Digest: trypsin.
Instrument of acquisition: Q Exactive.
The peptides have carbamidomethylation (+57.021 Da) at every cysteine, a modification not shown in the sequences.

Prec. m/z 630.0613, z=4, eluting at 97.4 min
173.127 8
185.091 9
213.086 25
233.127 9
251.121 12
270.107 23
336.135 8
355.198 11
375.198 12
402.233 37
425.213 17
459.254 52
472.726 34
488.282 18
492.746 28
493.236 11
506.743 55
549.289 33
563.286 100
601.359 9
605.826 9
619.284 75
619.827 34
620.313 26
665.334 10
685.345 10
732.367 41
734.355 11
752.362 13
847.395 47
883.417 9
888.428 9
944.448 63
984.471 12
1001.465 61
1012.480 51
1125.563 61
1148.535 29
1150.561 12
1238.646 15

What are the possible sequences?
KNLHGDSPYLIMFGPDICGPGTK
Probability correct: 0.99
Next best: none in contention

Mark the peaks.
- internal SP, 185.09
- internal PD, 213.09
- internal GPD, 270.11
- internal MFG, 336.14
- y4, 402.23
- b8^2, 425.21
- y5, 459.25
- y9^2, 472.73
- b9^2, 506.74
- b10^2, 563.29
- y6, 619.28
- b11^2, 619.83
- b6, 665.33
- b12^2, 685.35
- y7, 732.37
- b7-18, 734.36
- b7, 752.36
- y8, 847.40
- y9, 944.45
- y10, 1001.47
- b9, 1012.48
- b10, 1125.56
- y11, 1148.54
- b11, 1238.65